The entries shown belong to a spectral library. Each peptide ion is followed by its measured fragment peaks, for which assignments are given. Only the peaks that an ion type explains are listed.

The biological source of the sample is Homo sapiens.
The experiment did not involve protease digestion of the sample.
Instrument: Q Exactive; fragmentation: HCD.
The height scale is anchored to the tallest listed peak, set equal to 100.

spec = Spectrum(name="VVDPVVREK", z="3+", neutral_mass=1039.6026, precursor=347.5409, peaks=[
    (129.102,10,"y1-H2O"),
    (130.086,2,"y1-NH3"),
    (147.113,4,"y1"),
    (169.133,16,"int PV-CO"),
    (171.149,41,"a2"),
    (185.092,12,"int DP-CO"),
    (187.108,9,"int VD-CO"),
    (197.128,8,"int PV"),
    (199.144,8,"b2"),
    (213.087,7,"int DP"),
    (215.103,10,"int VD"),
    (312.155,4,"int VDP"),
    (315.700,3,"y5++"),
    (355.221,2,"y6-H2O++"),
    (355.713,3,"y6-NH3++"),
    (364.226,100,"y6++"),
    (412.734,3,"y7-H2O++"),
    (421.740,17,"y7++"),
    (432.256,6,"y3"),
    (452.299,1,"int PVVR"),
    (471.273,4,"y8++"),
    (513.315,2,"y4-H2O"),
    (514.298,2,"y4-NH3"),
    (531.324,37,"y4"),
    (581.340,2,"int PVVRE"),
    (612.381,1,"y5-H2O"),
    (613.368,1,"y5-NH3"),
    (630.393,29,"y5"),
    (727.445,31,"y6"),
    (842.471,3,"y7")
])
Confidence in the match: 99%

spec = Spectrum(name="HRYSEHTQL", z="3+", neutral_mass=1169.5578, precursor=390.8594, peaks=[
    (132.102,80,"y1"),
    (136.075,12,"imm(Y)"),
    (242.150,15,"y2-H2O"),
    (243.134,28,"y2-NH3"),
    (337.156,14,"b5++"),
    (385.185,29,"precursor-NH3+++"),
    (405.686,100,"b6++"),
    (447.204,89,"b7-H2O++"),
    (456.210,37,"b7++"),
    (511.234,13,"b8-H2O++"),
    (520.240,16,"b8++"),
    (520.736,17,"b8++ M+1"),
    (645.310,15,"a5"),
    (673.305,76,"b5")
])
Confidence in the match: 98%